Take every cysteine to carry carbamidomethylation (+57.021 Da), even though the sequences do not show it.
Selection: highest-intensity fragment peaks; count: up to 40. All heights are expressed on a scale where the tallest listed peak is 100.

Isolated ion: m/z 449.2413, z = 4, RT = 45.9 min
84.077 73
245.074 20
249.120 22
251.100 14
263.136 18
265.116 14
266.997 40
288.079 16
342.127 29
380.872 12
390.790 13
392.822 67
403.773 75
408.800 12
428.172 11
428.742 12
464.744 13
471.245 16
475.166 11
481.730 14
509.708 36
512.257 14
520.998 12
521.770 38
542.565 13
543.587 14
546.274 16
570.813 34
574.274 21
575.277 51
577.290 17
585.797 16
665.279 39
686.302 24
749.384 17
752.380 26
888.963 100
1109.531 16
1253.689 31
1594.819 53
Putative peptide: KAPEDLHRPFVDEIK, strong, 90%
Modified residues: none | Formula: C81H128N22O24 | Calculated mass: 1792.9472 Da | Precursor error: -6.2 ppm | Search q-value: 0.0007 | Protein match: Isoleucine--tRNA ligase (ileS, A0A1N5V1Q6) | Organism: Cuniculiplasma divulgatum
Fragment ions: 570.813 -> y9++ | 380.872 -> y9+++ | 1253.689 -> y10 | 749.384 -> y12++ | 1594.819 -> y13 | 512.257 -> b13+++

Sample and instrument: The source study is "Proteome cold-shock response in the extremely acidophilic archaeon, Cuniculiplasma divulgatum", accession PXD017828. Species sampled: Cuniculiplasma divulgatum. Conditions of this sample: strain: S5 (JCM 30642T); material: cells; medium: modified DSMZ medium 88. Proteins were proteolysed with trypsin.